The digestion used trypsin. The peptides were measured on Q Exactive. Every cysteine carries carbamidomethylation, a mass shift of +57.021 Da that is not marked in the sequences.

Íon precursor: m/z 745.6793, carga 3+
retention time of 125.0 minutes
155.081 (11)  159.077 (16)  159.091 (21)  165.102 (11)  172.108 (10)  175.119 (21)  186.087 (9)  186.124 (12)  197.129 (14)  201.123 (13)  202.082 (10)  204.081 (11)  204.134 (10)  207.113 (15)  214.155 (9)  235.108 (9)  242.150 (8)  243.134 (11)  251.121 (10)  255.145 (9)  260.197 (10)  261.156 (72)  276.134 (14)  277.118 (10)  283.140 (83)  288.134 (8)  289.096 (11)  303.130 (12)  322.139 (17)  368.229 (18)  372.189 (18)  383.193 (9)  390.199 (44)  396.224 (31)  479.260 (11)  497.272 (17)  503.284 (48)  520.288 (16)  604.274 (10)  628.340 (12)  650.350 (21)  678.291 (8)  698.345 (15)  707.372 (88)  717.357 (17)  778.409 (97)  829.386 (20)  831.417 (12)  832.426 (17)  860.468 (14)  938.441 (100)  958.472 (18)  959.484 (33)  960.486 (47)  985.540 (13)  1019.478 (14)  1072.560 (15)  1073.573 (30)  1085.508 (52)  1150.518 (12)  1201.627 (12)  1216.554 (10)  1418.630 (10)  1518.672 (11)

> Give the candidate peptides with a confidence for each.
* SAYPGQITSNMFCAGFLEGGK - 99%

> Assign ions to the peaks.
[(155.081, "internal PG"), (159.077, "b2"), (186.087, "internal GQ"), (186.124, "y2-H2O"), (202.082, "internal SN"), (204.134, "y2"), (207.113, "internal AY-CO"), (214.155, "internal QI-CO"), (235.108, "internal AY"), (242.150, "internal QI"), (243.134, "internal LE"), (261.156, "y3"), (276.134, "internal AGF"), (283.140, "internal PGQ"), (289.096, "internal CAG"), (303.130, "internal TSN"), (322.139, "b3"), (372.189, "y4-H2O"), (390.199, "y4"), (396.224, "internal PGQI"), (497.272, "internal PGQIT"), (503.284, "y5"), (604.274, "b6"), (650.350, "y6"), (707.372, "y7"), (717.357, "b7"), (778.409, "y8"), (938.441, "y9"), (1019.478, "b10"), (1085.508, "y10"), (1150.518, "b11"), (1216.554, "y11"), (1518.672, "y14")]

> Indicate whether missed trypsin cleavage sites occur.
No site was missed.

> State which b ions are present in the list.
b2, b3, b6, b7, b10 and b11.